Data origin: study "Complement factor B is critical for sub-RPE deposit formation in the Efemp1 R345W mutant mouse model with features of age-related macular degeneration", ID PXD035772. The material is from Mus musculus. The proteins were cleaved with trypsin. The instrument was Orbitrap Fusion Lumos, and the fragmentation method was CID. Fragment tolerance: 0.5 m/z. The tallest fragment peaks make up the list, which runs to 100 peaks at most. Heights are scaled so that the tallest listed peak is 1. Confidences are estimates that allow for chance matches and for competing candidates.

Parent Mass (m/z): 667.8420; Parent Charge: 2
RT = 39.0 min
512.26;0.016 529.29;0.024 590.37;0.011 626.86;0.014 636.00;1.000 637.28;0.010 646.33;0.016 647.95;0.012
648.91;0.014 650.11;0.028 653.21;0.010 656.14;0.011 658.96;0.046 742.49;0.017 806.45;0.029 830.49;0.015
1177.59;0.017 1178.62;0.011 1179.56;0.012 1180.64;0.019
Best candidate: [+229.1629]-ASLM[+15.9949]SAPPC[+57.0215]R
Probability correct: 60%
Precursor neutral mass: 1333.669 Da
Peaks accounted for: 658.96 is precursor-H2O++, 806.45 is b6, 529.29 is y4